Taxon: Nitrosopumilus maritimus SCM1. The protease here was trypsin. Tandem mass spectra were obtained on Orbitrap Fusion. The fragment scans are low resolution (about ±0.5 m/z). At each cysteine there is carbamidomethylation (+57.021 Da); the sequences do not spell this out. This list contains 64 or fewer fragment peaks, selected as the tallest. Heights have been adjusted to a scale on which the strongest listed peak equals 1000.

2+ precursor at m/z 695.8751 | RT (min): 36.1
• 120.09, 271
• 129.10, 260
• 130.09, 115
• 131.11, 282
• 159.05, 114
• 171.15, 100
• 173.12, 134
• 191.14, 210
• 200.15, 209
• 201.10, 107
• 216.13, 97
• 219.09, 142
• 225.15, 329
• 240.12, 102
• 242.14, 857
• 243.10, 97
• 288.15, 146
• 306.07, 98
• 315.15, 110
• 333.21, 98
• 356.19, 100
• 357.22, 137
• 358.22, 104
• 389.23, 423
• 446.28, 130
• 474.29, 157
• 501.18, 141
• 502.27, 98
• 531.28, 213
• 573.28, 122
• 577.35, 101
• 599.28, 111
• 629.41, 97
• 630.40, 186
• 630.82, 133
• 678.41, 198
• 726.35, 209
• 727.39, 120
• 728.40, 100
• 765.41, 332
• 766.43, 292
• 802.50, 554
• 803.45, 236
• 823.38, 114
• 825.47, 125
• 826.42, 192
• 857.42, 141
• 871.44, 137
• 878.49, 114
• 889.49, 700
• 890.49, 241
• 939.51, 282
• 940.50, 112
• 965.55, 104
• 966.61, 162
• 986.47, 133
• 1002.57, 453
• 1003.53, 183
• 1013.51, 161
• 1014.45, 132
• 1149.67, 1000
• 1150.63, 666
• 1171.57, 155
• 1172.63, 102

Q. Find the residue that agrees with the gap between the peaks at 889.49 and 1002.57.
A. The residue matching the gap of 113.08 is leucine or isoleucine (L/I), residue mass 113.08.

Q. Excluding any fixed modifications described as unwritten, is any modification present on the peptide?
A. Modifications to report: none.

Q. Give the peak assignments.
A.
333.21	y3
446.28	y4
577.35	y5
802.50	y7
889.49	y8
1002.57	y9
1149.67	y10
242.14	b2
389.23	b3
129.10	y1-H2O
871.44	y8-H2O
225.15	b2-NH3
474.29	a4
120.09	immonium F
803.45	y7 13C
890.49	y8 13C
1003.53	y9 13C
1150.63	y10 13C

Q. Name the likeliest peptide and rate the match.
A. IQFLSPQMIEGK [very high, 99%]

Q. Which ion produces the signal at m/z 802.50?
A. The m/z 802.50 peak is y7, meaning the last 7 residues (PQMIEGK), charge 1+.

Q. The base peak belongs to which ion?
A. At m/z 1149.67 the ion is y10, which denotes the last 10 residues (FLSPQMIEGK), charge 1+.